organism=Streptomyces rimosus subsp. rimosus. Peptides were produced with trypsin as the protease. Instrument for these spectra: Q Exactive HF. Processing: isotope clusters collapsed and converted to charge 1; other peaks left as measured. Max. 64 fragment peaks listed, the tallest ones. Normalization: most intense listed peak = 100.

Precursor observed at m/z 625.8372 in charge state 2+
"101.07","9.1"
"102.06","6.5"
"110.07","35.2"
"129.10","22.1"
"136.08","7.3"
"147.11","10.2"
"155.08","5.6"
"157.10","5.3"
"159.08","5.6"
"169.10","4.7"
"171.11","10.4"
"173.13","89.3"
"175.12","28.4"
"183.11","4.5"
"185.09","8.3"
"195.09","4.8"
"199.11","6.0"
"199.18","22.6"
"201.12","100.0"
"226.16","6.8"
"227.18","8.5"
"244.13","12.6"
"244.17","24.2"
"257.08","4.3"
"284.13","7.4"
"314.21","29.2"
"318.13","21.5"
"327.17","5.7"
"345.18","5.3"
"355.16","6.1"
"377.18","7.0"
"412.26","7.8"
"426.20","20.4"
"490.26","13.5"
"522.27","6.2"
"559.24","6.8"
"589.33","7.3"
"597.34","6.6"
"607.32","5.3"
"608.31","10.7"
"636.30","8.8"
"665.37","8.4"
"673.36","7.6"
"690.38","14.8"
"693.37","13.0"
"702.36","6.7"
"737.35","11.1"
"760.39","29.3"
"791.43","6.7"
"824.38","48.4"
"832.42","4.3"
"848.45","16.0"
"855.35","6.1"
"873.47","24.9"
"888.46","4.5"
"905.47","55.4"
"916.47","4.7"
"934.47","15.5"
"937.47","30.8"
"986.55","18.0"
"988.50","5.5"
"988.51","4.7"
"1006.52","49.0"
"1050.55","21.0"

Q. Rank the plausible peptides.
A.
1. TVILSTGM(ox)STPK (prob. 0.99)

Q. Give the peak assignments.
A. y1 at 147.11; y2 at 244.17; y6 at 636.30; y7 at 737.35; y8 at 824.38; y9 at 937.47; y10 at 1050.55; b2 at 201.12; b3 at 314.21; y1-H2O at 129.10; y2-H2O at 226.16; y7-CH4SO at 673.36; y8-CH4SO at 760.39; y9-CH4SO at 873.47; y10-CH4SO at 986.55; b2-H2O at 183.11; a2 at 173.13